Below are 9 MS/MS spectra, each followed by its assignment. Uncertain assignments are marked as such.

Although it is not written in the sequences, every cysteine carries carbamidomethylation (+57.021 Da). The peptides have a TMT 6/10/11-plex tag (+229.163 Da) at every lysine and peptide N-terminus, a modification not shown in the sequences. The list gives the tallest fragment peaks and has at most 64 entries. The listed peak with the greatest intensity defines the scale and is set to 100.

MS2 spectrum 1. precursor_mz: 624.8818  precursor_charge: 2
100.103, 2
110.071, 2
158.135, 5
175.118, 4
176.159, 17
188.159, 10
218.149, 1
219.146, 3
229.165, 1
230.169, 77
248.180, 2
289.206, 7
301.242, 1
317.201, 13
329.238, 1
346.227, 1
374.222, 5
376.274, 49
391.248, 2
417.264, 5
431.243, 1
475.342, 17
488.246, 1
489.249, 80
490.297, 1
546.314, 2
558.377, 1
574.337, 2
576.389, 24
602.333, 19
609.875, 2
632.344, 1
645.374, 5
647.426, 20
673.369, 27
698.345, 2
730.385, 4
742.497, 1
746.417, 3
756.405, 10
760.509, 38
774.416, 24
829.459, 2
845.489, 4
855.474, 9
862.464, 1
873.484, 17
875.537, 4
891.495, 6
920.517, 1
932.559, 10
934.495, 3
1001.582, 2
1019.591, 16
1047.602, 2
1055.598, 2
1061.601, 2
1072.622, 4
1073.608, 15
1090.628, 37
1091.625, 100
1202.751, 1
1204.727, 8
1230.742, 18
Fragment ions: nothing assigned
Rank 1: none found

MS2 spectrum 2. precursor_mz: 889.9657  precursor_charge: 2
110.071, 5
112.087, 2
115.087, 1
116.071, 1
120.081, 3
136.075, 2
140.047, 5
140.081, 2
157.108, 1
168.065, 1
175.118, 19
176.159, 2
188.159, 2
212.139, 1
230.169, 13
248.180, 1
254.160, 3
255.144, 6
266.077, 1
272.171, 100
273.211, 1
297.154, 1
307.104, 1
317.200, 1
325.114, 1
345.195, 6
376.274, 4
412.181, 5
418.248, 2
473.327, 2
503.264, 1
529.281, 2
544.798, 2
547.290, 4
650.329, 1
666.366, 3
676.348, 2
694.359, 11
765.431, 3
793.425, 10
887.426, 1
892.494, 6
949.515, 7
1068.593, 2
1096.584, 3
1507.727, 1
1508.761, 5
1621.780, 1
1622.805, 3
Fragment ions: nothing assigned
Rank 1: no reliable match

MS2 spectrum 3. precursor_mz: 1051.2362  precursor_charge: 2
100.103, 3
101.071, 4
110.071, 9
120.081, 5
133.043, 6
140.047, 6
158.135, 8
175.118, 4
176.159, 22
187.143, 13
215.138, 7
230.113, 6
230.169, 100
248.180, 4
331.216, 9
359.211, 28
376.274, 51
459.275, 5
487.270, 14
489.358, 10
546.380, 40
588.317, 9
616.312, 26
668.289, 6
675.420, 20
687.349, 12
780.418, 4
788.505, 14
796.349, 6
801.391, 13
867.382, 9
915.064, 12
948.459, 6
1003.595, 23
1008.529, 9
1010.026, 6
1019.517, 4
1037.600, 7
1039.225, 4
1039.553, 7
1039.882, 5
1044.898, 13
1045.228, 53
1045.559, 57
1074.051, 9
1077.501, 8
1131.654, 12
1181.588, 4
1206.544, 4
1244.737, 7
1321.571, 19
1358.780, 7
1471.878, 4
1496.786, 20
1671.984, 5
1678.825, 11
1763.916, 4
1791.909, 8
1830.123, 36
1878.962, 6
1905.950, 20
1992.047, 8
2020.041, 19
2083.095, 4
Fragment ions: nothing assigned
Rank 1: not identified

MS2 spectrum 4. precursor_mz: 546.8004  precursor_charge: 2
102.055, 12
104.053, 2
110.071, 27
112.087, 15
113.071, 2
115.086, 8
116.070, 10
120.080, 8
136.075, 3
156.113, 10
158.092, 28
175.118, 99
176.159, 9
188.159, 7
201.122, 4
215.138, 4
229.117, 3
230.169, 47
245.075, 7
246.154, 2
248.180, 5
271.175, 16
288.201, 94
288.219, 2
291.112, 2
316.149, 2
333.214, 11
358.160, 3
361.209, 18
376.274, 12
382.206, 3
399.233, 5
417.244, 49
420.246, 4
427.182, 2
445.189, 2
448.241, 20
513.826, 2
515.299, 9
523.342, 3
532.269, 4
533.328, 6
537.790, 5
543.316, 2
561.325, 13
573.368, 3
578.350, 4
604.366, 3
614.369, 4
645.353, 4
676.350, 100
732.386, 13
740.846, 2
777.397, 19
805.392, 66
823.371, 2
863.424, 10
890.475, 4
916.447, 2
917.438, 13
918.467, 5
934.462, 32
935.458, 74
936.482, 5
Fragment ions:
| m/z | ion |
|---|---|
| 102.055 | imm(E) |
| 104.053 | imm(M) |
| 112.087 | imm(R-NH3) |
| 158.092 | y1-NH3 |
| 175.118 | y1 |
| 201.122 | internal ID-CO |
| 229.117 | internal ID |
| 230.169 | intact tag |
| 245.075 | internal DE |
| 271.175 | y2-NH3 |
| 288.201 | y2 |
| 358.160 | internal IDE |
| 399.233 | y3-H2O |
| 417.244 | y3 |
| 420.246 | a2 |
| 448.241 | b2 |
| 532.269 | y4 |
| 533.328 | a3 |
| 537.790 | precursor-H2O^2 |
| 543.316 | b3-H2O |
| 561.325 | b3 |
| 645.353 | y5 |
| 676.350 | b4 |
| 777.397 | a5 |
| 805.392 | b5 |
| 918.467 | b6 |
Rank 1: SMIDELR
Confidence: low, 40%
Could also be: MSIDELR, very low, 35%
The order of two neighbouring residues is in doubt.

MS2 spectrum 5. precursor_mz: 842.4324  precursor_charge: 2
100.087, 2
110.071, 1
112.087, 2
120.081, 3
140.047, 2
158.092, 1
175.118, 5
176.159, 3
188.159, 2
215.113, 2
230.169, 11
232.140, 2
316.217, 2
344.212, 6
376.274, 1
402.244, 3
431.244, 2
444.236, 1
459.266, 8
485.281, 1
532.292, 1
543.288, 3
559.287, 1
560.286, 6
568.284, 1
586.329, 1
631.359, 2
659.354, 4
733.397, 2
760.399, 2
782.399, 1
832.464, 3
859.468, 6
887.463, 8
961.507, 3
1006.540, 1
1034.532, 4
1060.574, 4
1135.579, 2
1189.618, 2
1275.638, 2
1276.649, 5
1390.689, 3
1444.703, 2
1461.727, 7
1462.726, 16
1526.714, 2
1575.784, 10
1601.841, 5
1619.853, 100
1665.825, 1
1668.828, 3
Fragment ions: nothing assigned
Rank 1: no reliable match

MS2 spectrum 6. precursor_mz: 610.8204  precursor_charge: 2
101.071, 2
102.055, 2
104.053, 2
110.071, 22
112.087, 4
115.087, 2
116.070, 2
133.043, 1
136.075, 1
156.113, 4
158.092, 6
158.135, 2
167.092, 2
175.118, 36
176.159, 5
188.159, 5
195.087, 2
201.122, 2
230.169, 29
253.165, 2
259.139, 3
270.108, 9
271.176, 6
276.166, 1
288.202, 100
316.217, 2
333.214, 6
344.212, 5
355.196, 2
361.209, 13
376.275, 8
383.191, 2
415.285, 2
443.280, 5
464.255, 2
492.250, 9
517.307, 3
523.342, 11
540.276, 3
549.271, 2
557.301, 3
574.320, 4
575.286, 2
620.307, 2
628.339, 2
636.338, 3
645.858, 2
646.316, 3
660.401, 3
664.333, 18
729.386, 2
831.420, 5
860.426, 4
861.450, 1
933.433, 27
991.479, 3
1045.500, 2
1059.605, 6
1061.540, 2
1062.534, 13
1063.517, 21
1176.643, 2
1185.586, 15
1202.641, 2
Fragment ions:
| m/z | ion |
|---|---|
| 104.053 | imm(M) |
| 112.087 | imm(R-NH3) |
| 158.092 | y1-NH3 |
| 175.118 | y1 |
| 230.169 | intact tag |
| 270.108 | internal PGD |
| 271.176 | y2-NH3 |
| 288.202 | y2 |
| 333.214 | a1 |
| 361.209 | b1 |
| 383.191 | internal PGDI |
| 464.255 | a2 |
| 492.250 | b2 |
| 540.276 | y5-NH3 |
| 557.301 | y5 |
| 575.286 | b3-H2O |
| 628.339 | y6 |
| 636.338 | a4 |
| 664.333 | b4 |
| 729.386 | y7 |
| 860.426 | y8 |
| 933.433 | b7 |
Rank 1: MMTAPGDIR
Confidence: fairly high, 90%
Could also be: none in contention
Bond coverage: 6 of 8 | Organism: Nematostella vectensis

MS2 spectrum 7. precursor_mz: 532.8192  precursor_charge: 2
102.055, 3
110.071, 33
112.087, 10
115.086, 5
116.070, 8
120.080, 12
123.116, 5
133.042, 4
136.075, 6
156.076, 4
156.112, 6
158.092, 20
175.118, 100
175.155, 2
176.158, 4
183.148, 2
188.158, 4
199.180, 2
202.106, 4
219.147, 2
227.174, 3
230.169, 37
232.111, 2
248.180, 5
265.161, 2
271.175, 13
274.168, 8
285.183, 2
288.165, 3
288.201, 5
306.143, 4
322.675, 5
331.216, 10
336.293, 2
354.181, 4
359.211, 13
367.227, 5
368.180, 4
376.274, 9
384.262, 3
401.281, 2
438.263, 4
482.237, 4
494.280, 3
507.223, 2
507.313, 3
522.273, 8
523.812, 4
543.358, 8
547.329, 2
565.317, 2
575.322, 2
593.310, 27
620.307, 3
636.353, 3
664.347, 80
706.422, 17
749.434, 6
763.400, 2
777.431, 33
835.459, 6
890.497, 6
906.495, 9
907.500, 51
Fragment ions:
| m/z | ion |
|---|---|
| 102.055 | imm(E) |
| 112.087 | imm(R-NH3) |
| 136.075 | imm(Y) |
| 158.092 | y1-NH3 |
| 175.118 | y1 |
| 199.180 | internal IL-CO |
| 227.174 | internal IL |
| 230.169 | intact tag |
| 271.175 | y2-NH3 |
| 288.201 | y2 |
| 306.143 | internal YAA |
| 331.216 | a1 |
| 359.211 | b1 |
| 384.262 | y3-NH3 |
| 401.281 | y3 |
| 494.280 | a2 |
| 522.273 | b2 |
| 523.812 | precursor-H2O^2 |
| 543.358 | y5 |
| 565.317 | a3 |
| 593.310 | b3 |
| 636.353 | a4 |
| 664.347 | b4 |
| 706.422 | y6 |
| 749.434 | a5 |
| 777.431 | b5 |
Rank 1: EYAAILR
Confidence: medium, 80%
Could also be: none in contention

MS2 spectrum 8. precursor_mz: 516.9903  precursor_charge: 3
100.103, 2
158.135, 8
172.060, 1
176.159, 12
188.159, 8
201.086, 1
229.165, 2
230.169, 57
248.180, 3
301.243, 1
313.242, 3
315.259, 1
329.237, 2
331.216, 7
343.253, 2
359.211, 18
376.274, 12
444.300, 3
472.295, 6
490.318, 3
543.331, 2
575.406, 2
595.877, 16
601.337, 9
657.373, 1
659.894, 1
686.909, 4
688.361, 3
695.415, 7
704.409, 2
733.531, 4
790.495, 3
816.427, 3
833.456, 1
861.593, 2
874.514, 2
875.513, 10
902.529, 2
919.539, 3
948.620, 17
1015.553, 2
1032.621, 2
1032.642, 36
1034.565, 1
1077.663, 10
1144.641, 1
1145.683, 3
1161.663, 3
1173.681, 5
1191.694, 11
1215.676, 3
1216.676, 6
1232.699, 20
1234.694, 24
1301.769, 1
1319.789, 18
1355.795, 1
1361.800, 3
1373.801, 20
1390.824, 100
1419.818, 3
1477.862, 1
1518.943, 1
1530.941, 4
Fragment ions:
| m/z | ion |
|---|---|
| 230.169 | intact tag |
| 331.216 | a1 |
| 359.211 | b1 |
| 376.274 | y1 |
| 444.300 | a2 |
| 472.295 | b2 |
| 595.877 | y6^2 |
| 601.337 | b3 |
| 861.593 | y3 |
| 948.620 | y4 |
| 1077.663 | y5 |
| 1145.683 | a6 |
| 1173.681 | b6 |
Rank 1: EIESKQK
Confidence: medium, 65%
Could also be: EIESQKK, very low, 10%
The order of two neighbouring residues is in doubt.

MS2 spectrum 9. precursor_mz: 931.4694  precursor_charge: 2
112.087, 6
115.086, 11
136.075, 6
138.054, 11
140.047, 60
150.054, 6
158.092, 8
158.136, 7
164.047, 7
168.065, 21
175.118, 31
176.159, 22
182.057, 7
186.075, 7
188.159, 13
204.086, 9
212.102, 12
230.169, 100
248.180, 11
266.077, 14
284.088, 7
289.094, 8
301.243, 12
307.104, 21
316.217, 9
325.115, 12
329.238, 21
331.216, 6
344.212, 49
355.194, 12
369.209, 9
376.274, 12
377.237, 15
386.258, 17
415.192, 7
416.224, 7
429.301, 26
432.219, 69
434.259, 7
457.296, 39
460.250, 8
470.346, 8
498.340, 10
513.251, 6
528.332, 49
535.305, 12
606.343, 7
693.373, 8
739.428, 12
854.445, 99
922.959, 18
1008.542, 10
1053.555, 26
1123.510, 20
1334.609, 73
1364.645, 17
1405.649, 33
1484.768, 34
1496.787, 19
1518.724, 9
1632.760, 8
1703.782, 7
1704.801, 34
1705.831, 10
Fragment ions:
| m/z | ion |
|---|---|
| 112.087 | imm(R-NH3) |
| 136.075 | imm(Y) |
| 158.092 | y1-NH3 |
| 175.118 | y1 |
| 230.169 | intact tag |
| 316.217 | a1 |
| 344.212 | b1 |
| 429.301 | a2 |
| 457.296 | b2 |
| 460.250 | y4 |
| 528.332 | b3 |
| 739.428 | b5 |
| 922.959 | precursor-NH3^2 |
| 1123.510 | y10 |
| 1334.609 | y12 |
| 1405.649 | y13 |
| 1518.724 | y14 |
Rank 1: NIAPNPNMYASPSTR
Confidence: medium, 70%
Could also be: none in contention

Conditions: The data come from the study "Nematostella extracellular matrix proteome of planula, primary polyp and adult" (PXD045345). Sample origin: Nematostella vectensis. The proteins were cleaved with trypsin. Note that the instrument was Q Exactive.